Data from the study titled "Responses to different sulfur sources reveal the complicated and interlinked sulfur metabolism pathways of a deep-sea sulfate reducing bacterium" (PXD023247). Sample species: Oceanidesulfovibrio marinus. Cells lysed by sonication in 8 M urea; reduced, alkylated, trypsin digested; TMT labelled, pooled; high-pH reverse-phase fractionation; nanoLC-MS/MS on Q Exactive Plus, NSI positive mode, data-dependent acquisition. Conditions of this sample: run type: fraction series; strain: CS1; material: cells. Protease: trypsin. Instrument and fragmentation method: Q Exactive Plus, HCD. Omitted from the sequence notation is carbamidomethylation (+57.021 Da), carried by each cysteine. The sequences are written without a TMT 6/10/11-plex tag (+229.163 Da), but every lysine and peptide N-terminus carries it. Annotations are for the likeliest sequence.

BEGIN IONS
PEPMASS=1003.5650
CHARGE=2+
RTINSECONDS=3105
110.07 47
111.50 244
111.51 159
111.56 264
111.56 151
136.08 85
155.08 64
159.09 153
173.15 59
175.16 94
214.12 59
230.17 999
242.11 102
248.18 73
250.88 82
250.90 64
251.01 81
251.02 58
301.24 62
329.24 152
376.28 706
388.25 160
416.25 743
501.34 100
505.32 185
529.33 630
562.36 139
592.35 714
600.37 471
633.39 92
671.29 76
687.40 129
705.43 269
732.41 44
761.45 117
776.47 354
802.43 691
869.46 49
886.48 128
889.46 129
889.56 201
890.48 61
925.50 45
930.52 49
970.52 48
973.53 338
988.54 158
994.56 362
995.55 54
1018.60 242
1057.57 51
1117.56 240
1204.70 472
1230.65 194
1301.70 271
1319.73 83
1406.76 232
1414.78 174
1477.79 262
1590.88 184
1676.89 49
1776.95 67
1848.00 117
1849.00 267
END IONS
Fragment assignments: immonium W = 159.09, intact tag = 230.17, y1 = 376.28, a1 = 388.25, b1 = 416.25, a2 = 501.34, y2 = 505.32, b2 = 529.33, y3 = 592.35, b3 = 600.37, b4 = 687.40, y4 = 705.43, y5 = 776.47, b5 = 802.43, b6 = 889.46, y6 = 889.56, b7-H2O = 970.52, b7 = 988.54, parent-H2O++ = 994.56, y7 = 1018.60, b8 = 1117.56, y9 = 1204.70, b9 = 1230.65, b10 = 1301.70, y10 = 1319.73, y11 = 1406.76, b11 = 1414.78, y12 = 1477.79, y13 = 1590.88
Best candidate: WLASDSVELAISEK
Reliability: 0.99
Modified residues: only the fixed ones
Monoisotopic mass: 2005.1138 Da
Intensity explained: 72%
Backbone bonds with an ion: 13 of 13
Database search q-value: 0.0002
From protein: Beta sliding clamp (DQK91_03980, A0A6P1ZNG6)
Residues: 214-227
Precursor neutral mass: 2005.115 Da
Residues the ladder does not order: none